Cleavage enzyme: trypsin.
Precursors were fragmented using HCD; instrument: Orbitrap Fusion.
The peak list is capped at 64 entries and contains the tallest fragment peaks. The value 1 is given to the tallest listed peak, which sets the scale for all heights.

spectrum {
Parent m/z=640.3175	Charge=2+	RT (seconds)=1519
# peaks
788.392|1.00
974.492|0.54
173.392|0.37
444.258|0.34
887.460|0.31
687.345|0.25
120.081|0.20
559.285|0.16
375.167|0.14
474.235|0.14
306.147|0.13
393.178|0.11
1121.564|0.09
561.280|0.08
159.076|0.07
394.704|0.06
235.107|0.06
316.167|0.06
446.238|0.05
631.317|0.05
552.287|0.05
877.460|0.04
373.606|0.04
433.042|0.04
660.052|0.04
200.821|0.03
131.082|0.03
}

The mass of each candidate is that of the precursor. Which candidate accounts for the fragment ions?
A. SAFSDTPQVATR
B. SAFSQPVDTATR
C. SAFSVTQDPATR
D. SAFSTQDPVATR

C
Matches among the b and y ions: 7 for A, 7 for B, 12 for C and 7 for D.

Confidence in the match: 99%
Identified fragments: 120.081 -> F immonium, 131.082 -> a2, 159.076 -> b2, 235.107 -> int(FS), 306.147 -> b3, 375.167 -> b4-H2O, 393.178 -> b4, 394.704 -> y7++, 444.258 -> y4, 474.235 -> b5-H2O, 559.285 -> y5, 561.280 -> y10++, 631.317 -> precursor-H2O++, 687.345 -> y6, 788.392 -> y7, 887.460 -> y8, 974.492 -> y9, 1121.564 -> y10